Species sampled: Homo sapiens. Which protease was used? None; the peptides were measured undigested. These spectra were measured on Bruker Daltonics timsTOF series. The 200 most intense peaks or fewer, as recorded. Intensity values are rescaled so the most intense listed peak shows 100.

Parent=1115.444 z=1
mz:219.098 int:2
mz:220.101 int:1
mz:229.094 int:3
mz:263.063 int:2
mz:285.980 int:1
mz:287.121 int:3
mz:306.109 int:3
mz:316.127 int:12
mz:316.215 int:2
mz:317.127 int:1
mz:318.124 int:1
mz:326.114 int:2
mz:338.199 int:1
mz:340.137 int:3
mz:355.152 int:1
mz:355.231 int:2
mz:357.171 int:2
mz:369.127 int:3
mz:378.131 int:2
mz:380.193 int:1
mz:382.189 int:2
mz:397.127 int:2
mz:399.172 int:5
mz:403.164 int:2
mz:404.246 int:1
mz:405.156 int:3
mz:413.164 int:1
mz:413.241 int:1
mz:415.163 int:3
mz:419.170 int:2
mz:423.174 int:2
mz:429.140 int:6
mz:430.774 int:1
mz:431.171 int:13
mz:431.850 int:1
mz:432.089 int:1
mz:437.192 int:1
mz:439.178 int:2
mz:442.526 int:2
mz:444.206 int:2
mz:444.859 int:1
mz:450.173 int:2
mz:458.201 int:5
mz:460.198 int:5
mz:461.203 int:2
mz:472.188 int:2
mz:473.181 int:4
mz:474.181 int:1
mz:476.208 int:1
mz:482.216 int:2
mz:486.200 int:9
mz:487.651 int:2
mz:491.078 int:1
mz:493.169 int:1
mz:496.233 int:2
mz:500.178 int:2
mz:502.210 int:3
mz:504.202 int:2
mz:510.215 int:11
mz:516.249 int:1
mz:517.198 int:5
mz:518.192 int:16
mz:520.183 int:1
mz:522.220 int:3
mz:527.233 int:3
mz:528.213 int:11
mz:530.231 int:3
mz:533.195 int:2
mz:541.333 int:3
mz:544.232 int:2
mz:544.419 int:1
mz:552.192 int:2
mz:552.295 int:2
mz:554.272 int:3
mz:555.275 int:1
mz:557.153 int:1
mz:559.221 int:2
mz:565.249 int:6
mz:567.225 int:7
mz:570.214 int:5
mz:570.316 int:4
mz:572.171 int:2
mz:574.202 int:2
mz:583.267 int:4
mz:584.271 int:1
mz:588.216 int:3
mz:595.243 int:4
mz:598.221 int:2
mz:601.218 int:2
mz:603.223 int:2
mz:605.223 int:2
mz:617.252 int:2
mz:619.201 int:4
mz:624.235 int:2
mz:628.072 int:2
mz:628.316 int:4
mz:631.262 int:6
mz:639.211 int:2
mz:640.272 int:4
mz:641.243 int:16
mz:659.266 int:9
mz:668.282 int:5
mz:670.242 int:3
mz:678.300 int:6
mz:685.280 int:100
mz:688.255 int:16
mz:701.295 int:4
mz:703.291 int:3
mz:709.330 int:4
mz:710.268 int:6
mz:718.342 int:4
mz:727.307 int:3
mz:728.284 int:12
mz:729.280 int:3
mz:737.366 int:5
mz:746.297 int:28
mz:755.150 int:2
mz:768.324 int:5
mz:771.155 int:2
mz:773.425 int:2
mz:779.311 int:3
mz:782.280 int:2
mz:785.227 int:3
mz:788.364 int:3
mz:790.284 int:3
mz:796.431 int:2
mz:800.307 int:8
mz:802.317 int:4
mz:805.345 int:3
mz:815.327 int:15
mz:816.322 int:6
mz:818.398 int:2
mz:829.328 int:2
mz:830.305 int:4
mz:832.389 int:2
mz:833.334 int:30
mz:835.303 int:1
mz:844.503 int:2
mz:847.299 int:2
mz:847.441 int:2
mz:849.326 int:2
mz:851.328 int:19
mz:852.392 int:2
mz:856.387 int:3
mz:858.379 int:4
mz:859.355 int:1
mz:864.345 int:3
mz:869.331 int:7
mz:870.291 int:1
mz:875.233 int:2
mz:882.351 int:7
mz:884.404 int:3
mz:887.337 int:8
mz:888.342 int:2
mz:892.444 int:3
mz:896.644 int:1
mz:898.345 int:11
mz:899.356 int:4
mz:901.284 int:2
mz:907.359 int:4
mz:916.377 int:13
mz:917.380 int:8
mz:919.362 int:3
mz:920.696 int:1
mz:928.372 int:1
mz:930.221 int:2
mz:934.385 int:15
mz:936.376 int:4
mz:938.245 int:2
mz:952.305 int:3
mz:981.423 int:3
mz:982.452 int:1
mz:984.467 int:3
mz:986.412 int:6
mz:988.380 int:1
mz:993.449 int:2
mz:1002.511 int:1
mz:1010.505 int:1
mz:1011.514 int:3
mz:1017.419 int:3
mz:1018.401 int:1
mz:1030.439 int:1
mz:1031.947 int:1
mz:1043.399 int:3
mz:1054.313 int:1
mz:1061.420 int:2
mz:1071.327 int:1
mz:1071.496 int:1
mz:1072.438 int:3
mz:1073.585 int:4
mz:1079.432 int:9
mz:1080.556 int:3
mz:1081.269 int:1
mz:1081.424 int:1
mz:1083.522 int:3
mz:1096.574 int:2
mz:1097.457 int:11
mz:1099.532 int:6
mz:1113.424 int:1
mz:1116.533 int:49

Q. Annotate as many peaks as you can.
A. 306.109: MSS internal | 316.127: PMS internal | 317.127: PMS internal M+1 | 403.164: PMSS internal | 431.171: b4 | 439.178: y4-H2O | 504.202: PMSST internal | 510.215: b5-H2O | 528.213: b5 | 570.214: y5-H2O | 588.216: y5 | 631.262: a6 | 641.243: b6-H2O | 659.266: b6 | 685.280: y6 | 728.284: b7-H2O | 729.280: b7-H2O M+1 | 746.297: b7 | 782.280: y7-H2O | 800.307: y7 | 805.345: a8 | 815.327: b8-H2O | 816.322: b8-H2O M+1 | 833.334: b8 | 869.331: y8-H2O | 887.337: y8 | 888.342: y8 M+1 | 916.377: b9-H2O | 917.380: b9-H2O M+1 | 934.385: b9 | 986.412: y9 | 1097.457: precursor-H2O

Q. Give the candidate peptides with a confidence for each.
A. EVSDPMSSTY
P(correct): 99%

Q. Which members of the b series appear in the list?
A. b4, b5, b6, b7, b8 and b9.

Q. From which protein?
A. Calpastatin (CAST, P20810), residues 181 to 190.

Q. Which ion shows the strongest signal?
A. What appears at m/z 685.280 is y6, namely the last 6 residues (PMSSTY), charge 1+.

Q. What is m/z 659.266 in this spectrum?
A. m/z 659.266 is identified as b6, representing the first 6 residues (EVSDPM), charge 1+.